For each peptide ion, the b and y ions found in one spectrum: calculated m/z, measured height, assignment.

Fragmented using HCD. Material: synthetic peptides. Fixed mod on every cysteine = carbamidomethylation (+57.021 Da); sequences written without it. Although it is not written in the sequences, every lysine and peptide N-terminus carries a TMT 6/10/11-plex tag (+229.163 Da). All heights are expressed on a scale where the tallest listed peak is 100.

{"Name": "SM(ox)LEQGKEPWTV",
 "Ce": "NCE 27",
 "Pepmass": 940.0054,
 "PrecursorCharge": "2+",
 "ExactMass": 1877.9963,
 "peakList": [[317.202,8.0,"b1"],[464.238,5.0,"b2"],[502.266,26.0,"y4"],[577.322,6.0,"b3"],[624.855,13.0,"b7++"],[689.376,100.0,"b8++"],[706.364,14.0,"b4"],[737.902,11.0,"b9++"],[830.942,66.0,"b10++"],[834.423,10.0,"b5"],[881.466,60.0,"b11++"],[988.567,3.0,"y6"],[1045.588,15.0,"y7"],[1173.646,11.0,"y8"],[1302.689,5.0,"y9"],[1377.745,12.0,"b8"],[1415.773,4.0,"y10"]]}

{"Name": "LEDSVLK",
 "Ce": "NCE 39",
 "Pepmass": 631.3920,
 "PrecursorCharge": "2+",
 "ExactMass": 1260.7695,
 "peakList": [[343.254,37.0,"b1"],[376.276,100.0,"y1"],[472.297,28.0,"b2"],[489.360,43.0,"y2"],[587.324,99.0,"b3"],[588.428,12.0,"y3"],[674.356,36.0,"b4"],[675.460,74.0,"y4"],[773.424,46.0,"b5"],[790.487,23.0,"y5"],[886.508,25.0,"b6"],[919.530,26.0,"y6"]]}

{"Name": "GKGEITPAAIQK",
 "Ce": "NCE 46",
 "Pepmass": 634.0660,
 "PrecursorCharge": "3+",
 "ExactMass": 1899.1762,
 "peakList": [[287.192,5.0,"b1"],[322.728,1.0,"b2++"],[351.239,6.0,"b3++"],[376.276,38.0,"y1"],[415.760,100.0,"b4++"],[472.302,21.0,"b5++"],[504.334,43.0,"y2"],[522.826,26.0,"b6++"],[571.353,6.0,"b7++"],[606.871,15.0,"b8++"],[617.418,16.0,"y3"],[642.390,5.0,"b9++"],[688.456,15.0,"y4"],[701.471,4.0,"b3"],[759.493,14.0,"y5"],[830.514,27.0,"b4"],[856.545,16.0,"y6"],[943.598,8.0,"b5"],[957.593,2.0,"y7"],[1044.645,6.0,"b6"],[1212.735,3.0,"b8"],[1256.741,1.0,"y10"]]}

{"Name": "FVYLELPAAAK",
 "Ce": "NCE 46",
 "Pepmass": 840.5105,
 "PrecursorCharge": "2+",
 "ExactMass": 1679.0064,
 "peakList": [[376.276,23.0,"y1"],[377.239,100.0,"b1"],[447.313,17.0,"y2"],[476.307,65.0,"b2"],[518.350,12.0,"y3"],[589.387,6.0,"y4"],[639.370,48.0,"b3"],[686.440,22.0,"y5"],[752.454,18.0,"b4"],[799.524,2.0,"y6"],[881.497,16.0,"b5"],[994.581,1.0,"b6"]]}

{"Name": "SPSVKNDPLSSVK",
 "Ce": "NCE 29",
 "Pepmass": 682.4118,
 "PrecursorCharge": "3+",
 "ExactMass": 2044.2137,
 "peakList": [[317.202,14.0,"b1"],[376.276,13.0,"y1"],[475.344,4.0,"y2"],[479.310,3.0,"b5++"],[501.287,2.0,"b3"],[536.332,3.0,"b6++"],[562.376,6.0,"y3"],[593.845,100.0,"b7++"],[600.355,2.0,"b4"],[642.372,1.0,"b8++"],[649.408,10.0,"y4"],[698.914,3.0,"b9++"],[723.440,2.0,"y9++"],[742.430,1.0,"b10++"],[762.492,2.0,"y5"],[785.946,2.0,"b11++"],[835.480,1.0,"b12++"],[859.545,48.0,"y6"],[865.017,11.0,"y12++"],[974.572,2.0,"y7"],[1088.615,2.0,"y8"],[1186.683,3.0,"b7"]]}

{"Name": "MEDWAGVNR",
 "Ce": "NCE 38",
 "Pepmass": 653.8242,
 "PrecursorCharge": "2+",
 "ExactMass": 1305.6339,
 "peakList": [[175.119,70.0,"y1"],[289.162,7.0,"y2"],[361.211,20.0,"b1"],[388.230,4.0,"y3"],[445.252,10.0,"y4"],[490.253,17.0,"b2"],[516.289,8.0,"y5"],[605.280,100.0,"b3"],[702.368,100.0,"y6"],[791.360,21.0,"b4"],[817.395,13.0,"y7"],[862.397,17.0,"b5"],[919.418,42.0,"b6"],[946.438,13.0,"y8"],[1018.487,10.0,"b7"]]}